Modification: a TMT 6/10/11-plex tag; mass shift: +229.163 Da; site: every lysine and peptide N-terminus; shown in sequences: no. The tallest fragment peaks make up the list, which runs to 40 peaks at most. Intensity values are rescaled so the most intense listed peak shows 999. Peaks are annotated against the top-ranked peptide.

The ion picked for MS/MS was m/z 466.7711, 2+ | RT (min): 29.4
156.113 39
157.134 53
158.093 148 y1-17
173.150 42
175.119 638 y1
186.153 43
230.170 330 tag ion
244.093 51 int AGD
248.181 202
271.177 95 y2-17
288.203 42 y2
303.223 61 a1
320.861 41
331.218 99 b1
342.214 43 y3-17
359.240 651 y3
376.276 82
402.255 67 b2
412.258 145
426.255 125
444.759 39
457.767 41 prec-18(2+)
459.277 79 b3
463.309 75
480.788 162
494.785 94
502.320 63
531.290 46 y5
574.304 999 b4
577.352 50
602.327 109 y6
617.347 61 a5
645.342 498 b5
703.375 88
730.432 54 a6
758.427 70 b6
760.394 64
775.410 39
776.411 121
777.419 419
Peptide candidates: {"TAGDALR": 0.99}
Modifications: only the fixed ones
Formula: C36[13C]4H70N11[15N]O13
Calculated mass: 931.5290 Da
Precursor mass error: -1.4 ppm
Intensity explained: 68%
Bond coverage: 6 of 6
Source protein: Alpha-mannosidase (LManV, Q9VLI0)
Organism: Drosophila melanogaster
Stretches of unproven order: none

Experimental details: This sample is of Drosophila melanogaster origin. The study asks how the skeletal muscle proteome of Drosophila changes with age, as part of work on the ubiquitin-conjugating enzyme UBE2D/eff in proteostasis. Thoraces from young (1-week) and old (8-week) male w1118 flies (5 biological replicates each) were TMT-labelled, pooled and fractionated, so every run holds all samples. Recorded for this sample: run type: fraction series; strain: w1118; material: thorax (skeletal muscle), male; mixed conditions: age 1 week and 8 weeks; fraction: 6. The peptides come from proteins digested with trypsin. The instrument in this experiment was Orbitrap Fusion; ions were fragmented by HCD.